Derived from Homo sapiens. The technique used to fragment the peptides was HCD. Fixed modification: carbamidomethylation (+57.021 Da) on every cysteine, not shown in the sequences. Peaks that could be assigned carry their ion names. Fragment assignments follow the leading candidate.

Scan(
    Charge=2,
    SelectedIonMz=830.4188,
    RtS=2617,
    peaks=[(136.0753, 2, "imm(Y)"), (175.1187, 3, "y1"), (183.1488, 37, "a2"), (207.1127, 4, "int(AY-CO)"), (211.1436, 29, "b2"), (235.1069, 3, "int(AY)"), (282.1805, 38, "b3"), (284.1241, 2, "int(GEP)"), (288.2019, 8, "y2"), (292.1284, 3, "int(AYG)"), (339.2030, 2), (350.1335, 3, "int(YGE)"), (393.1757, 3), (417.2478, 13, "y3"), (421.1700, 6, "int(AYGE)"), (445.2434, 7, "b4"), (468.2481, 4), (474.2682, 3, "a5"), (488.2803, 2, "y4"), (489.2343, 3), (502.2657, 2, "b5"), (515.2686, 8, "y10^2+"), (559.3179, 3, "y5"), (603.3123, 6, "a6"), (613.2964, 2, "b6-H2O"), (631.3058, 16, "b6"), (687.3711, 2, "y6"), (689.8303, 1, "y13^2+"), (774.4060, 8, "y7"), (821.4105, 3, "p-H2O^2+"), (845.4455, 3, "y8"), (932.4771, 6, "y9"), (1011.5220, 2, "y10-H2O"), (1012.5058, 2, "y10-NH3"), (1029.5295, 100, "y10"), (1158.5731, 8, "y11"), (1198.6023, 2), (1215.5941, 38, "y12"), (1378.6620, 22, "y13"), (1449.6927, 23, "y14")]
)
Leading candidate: PIAYGEPSASQAAELR
Match probability: 99%
PTMs: none
Monoisotopic mass: 1658.8264 Da
Mass error: -2.0 ppm
Explained intensity: 97%
Source protein: ADP-ribose glycohydrolase MACROD1 (MACROD1, Q9BQ69)
Residues: 229-244
Order not shown by the fragments: P1-I2